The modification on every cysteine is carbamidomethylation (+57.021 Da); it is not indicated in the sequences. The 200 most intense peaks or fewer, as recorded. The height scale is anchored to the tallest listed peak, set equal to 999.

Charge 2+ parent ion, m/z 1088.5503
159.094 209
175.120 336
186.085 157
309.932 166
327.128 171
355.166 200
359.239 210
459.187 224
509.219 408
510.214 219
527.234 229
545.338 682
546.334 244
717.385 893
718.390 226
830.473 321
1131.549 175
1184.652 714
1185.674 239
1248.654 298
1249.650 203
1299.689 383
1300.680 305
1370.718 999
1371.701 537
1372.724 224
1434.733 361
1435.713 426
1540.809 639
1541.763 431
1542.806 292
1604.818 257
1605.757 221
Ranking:
- ADANSLGIADGTM[Oxidation]LIGDSVALR, 90%
Calculated monoisotopic mass: 2175.0841 Da | Precursor error: +0.9 ppm | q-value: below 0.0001 | Protein: Acyltransferase 3 domain-containing protein (SP_2057, A0A0H2URY7) | Residues: 421-442 | Species: Streptococcus pneumoniae | Precursor neutral mass: 2175.086 Da | Order not fixed by the main ion series: A1-S5, G7-I8, A9-D10, G11-L14, G16-D17, S18-V19, A20-L21
Peaks accounted for: 175.120 (y1); 359.239 (y3); 545.338 (y5); 717.385 (y7); 830.473 (y8); 1248.654 (y12); 1434.733 (y14); 1604.818 (y16); 459.187 (b5); 1299.689 (y13-CH4SO); 1370.718 (y14-CH4SO); 718.390 (y7 M+1); 1249.650 (y12 M+1)

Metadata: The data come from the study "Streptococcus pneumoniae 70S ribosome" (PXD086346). Derived from Streptococcus pneumoniae TIGR4. Conditions of this sample: strain: TIGR4; material: purified 70S ribosome; genotype: wild type; extract: in-gel trypsin digest, three gel slices. Peptides were produced with trypsin as the protease. Instrument: Q Exactive HF.